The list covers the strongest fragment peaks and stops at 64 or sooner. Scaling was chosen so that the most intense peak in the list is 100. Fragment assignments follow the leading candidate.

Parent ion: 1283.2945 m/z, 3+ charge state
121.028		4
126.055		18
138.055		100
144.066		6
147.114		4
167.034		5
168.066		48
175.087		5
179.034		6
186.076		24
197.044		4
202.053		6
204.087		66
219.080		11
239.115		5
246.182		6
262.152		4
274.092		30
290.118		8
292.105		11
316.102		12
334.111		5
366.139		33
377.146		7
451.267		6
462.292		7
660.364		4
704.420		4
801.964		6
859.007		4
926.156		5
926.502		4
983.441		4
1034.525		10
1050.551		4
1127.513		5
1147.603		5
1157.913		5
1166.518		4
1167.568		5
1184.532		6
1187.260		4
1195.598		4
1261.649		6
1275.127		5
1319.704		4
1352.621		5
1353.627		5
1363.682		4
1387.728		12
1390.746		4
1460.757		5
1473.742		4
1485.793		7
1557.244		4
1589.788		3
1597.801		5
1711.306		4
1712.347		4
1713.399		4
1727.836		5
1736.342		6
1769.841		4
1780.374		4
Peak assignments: [(147.11, "y1"), (219.08, "b2"), (290.12, "b3"), (377.15, "b4"), (462.29, "y4"), (704.42, "y6"), (1034.53, "y9"), (1147.60, "y10"), (1261.65, "y11"), (1460.76, "y13"), (1597.80, "y27-NH3²⁺"), (1727.84, "y29-NH3²⁺"), (1736.34, "y29²⁺")]
Top candidate: AM[Oxidation]ASPYVEEYKEQLKQAYNQAQNINTDEITTLK [fairly confident, 90%]
Chemical formula: C167H263N43O59S
Monoisotopic mass: 3846.8622 Da
Error: -0.1 ppm
Bonds covered: 10 of 32
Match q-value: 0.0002
From protein: Apolipoprotein A-I (LOC127362115, A0A8P4GDQ8)
Protein's organism: Dicentrarchus labrax
Precursor neutral mass: 3846.862 Da
Order not shown by the fragments: A1-M2, P5-Q20, A21-Q22, N25-D27, E28-I29, T30-L32

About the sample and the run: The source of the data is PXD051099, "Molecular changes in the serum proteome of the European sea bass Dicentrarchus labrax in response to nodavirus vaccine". Origin (species): Dicentrarchus labrax. Proteins were cut into peptides with trypsin. The experiment used Orbitrap Exploris 480 as its mass spectrometer.